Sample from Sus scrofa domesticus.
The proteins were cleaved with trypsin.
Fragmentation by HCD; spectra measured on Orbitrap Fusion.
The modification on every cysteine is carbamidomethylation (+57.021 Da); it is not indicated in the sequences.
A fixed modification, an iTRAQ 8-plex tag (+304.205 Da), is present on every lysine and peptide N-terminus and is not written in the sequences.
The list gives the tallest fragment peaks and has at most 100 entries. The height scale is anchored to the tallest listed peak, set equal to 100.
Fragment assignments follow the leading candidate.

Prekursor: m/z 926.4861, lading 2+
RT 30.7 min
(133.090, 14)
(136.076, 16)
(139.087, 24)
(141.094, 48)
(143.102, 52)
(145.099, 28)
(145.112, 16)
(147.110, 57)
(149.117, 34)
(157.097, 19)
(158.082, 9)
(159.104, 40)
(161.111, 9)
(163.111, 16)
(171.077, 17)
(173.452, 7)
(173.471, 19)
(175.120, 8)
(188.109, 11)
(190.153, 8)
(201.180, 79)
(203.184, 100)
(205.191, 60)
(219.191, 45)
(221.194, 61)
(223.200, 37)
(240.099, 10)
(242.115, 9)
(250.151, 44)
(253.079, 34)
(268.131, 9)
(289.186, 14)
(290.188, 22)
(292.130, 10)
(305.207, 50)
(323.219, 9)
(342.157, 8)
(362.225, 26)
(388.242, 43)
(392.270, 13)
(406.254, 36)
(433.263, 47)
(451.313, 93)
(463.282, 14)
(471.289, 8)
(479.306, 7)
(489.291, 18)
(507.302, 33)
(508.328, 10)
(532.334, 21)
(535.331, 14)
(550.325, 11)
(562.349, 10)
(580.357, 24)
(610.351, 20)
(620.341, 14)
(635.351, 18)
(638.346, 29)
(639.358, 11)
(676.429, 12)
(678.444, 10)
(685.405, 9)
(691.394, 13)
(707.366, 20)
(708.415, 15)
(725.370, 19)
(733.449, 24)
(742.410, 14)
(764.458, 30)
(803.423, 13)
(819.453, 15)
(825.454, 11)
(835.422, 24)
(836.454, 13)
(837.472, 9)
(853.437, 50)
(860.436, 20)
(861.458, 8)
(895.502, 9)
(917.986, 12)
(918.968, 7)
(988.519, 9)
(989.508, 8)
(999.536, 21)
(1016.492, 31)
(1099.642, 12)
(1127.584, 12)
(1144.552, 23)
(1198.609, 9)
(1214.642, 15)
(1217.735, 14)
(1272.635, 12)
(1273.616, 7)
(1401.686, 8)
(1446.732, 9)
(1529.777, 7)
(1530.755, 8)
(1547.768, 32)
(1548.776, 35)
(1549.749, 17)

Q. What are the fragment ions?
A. 451.313 y1 | 580.357 y2 | 708.415 y3 | 999.536 y5 | 1127.584 y6 | 1214.642 y7 | 1446.732 y9 | 406.254 b1 | 507.302 b2 | 638.346 b3 | 725.370 b4 | 853.437 b5 | 1016.492 b6 | 1144.552 b7 | 1272.635 b8 | 1401.686 b9 | 562.349 y2-H2O | 691.394 y3-NH3 | 819.453 y4-NH3 | 489.291 b2-H2O | 620.341 b3-H2O | 707.366 b4-H2O | 835.422 b5-H2O | 479.306 a2 | 610.351 a3 | 917.986 precursor-NH3 2+ | 136.076 Y immonium

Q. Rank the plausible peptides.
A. TTMSQYQQEK, confident, 99%

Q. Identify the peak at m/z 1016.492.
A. m/z: 1016.492 | Ion: b6 | Description: the first 6 residues (TTMSQY), charge 1+